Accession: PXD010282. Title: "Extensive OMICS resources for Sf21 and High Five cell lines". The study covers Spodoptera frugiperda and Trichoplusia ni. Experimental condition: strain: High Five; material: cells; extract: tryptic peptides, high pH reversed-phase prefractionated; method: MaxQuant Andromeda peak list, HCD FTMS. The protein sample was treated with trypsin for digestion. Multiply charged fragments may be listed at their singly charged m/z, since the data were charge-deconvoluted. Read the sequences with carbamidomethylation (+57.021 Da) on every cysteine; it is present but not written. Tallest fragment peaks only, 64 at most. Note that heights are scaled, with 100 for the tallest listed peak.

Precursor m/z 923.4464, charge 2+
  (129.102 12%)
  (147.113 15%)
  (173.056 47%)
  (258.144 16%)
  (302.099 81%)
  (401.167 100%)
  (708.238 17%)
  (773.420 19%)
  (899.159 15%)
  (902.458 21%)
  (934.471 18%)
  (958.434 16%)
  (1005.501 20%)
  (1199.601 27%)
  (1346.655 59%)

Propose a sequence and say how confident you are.
1. (carb)-EEVVFGHATSEEVLEK [0.90]

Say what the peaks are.
147.113 y1 | 934.471 y8 | 1005.501 y9 | 1199.601 y11 | 1346.655 y12 | 173.056 b1 | 302.099 b2 | 401.167 b3 | 129.102 y1-H2O | 258.144 y2-H2O

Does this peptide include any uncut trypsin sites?
None were missed.

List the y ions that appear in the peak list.
y1, y8, y9, y11 and y12.

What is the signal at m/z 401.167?
mz=401.167; ion=b3; description=the first 3 residues (EEV), charge 1+

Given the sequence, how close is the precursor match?
Theoretical m/z 923.4469; mass error -0.5 ppm.